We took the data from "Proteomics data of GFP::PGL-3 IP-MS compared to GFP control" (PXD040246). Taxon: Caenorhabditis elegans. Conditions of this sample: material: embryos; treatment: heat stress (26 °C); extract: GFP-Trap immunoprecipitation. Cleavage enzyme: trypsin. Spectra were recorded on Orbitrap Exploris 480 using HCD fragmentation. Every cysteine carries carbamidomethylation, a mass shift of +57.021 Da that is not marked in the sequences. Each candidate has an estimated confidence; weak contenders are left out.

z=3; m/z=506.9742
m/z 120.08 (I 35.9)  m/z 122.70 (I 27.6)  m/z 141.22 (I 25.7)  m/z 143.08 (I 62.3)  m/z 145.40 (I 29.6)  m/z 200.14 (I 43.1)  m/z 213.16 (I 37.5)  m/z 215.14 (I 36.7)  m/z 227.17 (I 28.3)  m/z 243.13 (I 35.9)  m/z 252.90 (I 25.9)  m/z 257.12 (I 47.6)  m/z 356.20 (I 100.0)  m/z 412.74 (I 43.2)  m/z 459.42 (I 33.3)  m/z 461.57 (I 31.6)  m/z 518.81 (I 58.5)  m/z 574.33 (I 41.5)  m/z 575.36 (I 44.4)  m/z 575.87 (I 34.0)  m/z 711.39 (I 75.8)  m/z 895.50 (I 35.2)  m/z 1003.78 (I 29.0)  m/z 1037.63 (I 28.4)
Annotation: 356.20 [y_7++], 711.39 [y_7+], 143.08 [b_2+], 518.81 [y_10++], 257.12 [b_3+], 575.36 [y_11++], 412.74 [y_8++], 574.33 [y_6+], 213.16 [int(LV)], 227.17 [int(LL)]
Peptide: AANLLVLIHGSGVVR, probability 99%
PTMs: none
Elemental formula: C68H119N21O18
Monoisotopic mass: 1517.9042 Da
Precursor mass error: -2.3 ppm
Bonds covered: 7 of 14
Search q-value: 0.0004
Observed mass: 1517.901 Da
Residues whose order the peaks leave open: V6-L7, G10-R15